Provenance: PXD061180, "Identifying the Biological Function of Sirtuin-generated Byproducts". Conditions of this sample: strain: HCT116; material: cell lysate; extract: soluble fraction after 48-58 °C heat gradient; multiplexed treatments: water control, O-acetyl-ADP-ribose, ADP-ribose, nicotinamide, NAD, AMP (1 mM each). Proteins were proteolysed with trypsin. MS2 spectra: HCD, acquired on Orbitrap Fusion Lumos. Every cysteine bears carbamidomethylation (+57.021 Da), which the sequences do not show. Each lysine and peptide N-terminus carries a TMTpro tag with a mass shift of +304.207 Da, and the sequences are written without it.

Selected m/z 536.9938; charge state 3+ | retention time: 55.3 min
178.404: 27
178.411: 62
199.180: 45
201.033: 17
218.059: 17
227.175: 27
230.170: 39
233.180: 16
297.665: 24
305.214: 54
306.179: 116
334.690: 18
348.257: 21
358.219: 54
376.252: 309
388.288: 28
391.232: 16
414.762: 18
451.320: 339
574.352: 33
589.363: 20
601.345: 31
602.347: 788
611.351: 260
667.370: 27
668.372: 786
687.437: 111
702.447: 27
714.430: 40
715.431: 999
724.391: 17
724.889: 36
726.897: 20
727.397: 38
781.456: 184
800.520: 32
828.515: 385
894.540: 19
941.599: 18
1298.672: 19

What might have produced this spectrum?
APEILLGCK
Certainty: very high, 99%

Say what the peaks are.
internal-IL-CO 199.180
internal-GC 218.059
internal-IL 227.175
y2-NH3++ 297.665
intact tag 305.214
y2++ 306.179
y3++ 334.690
a1 348.257
b1 376.252
y4++ 391.232
y1 451.320
a3 574.352
b3 602.347
y2 611.351
y3 668.372
a4 687.437
b4 715.431
y4 781.456
a5 800.520
b5 828.515
y5 894.540
b6 941.599

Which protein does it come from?
Cyclin-dependent kinase 2 (CDK2, P24941), residues 170 to 178.

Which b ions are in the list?
b1, b3, b4, b5 and b6.